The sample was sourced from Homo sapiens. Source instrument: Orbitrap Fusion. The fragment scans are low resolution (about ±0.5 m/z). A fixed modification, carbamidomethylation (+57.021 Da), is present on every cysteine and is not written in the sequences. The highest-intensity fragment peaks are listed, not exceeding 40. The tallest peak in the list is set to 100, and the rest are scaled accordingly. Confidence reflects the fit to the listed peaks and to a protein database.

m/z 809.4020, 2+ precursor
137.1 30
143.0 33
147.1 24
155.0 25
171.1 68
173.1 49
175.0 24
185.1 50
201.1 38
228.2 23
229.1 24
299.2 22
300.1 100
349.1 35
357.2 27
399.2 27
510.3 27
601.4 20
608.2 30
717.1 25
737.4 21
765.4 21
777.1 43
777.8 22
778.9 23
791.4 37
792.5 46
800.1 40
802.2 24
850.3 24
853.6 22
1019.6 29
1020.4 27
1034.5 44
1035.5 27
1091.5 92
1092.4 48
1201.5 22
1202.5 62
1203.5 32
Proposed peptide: AVEVQGPSLESGDHGK(+8), confident
Mods: a heavy SILAC label on K16
Elemental formula: C61[13C]6H108N18[15N]2O26
Matched intensity: 57%
Stretches of unproven order: A1-V2, P7-S8, S11-D13, H14-G15
Peak annotations: 300.1 = b3; 1091.5 = y11; 171.1 = b2; 1202.5 = y12-NH3; 1092.4 = y11 iso1; 1034.5 = y10; 800.1 = precursor-H2O++; 349.1 = y3; 143.0 = a2; 1203.5 = y12-NH3 iso1; 137.1 = y1-H2O; 608.2 = y6; 510.3 = b5-NH3; 1035.5 = y10 iso1; 399.2 = b4; 155.0 = y1; 850.3 = y8; 1201.5 = y12-H2O; 737.4 = y7; 601.4 = y12-H2O++